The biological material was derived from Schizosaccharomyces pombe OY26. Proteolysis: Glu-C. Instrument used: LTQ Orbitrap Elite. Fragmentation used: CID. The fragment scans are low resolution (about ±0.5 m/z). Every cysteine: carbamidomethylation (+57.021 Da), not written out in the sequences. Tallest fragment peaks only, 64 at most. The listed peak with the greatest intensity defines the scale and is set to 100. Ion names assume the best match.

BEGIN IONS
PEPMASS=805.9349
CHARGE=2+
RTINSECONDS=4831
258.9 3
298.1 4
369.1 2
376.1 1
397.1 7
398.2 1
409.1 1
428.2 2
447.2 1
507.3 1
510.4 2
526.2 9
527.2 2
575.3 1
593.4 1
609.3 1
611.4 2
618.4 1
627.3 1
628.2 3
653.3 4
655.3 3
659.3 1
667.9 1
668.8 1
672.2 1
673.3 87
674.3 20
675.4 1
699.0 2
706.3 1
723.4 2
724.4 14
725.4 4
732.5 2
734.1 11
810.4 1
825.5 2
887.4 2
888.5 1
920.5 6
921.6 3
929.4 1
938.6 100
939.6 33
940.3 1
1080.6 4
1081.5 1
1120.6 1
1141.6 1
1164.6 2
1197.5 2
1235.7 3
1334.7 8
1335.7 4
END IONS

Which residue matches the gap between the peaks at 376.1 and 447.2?
Subtraction gives 71.1, which matches the residue mass of alanine (A) (71.0).

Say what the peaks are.
b9: 938.6
y6: 673.3
b9 isotope: 939.6
y6 isotope: 674.3
b7: 724.4
b13: 1334.7
b4-NH3: 397.1
b9-H2O: 920.5
b7 isotope: 725.4
b13 isotope: 1335.7
b12: 1235.7
y2-H2O: 258.9
y6-H2O: 655.3
b8: 825.5
b11: 1164.6
y13++: 699.0
y11: 1197.5
y4: 447.2
b4-NH3 isotope: 398.2
y3: 376.1

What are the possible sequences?
TIAKPNVTIPEAVEE (0.99)

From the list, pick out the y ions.
y3, y4, y6, y11 and y13.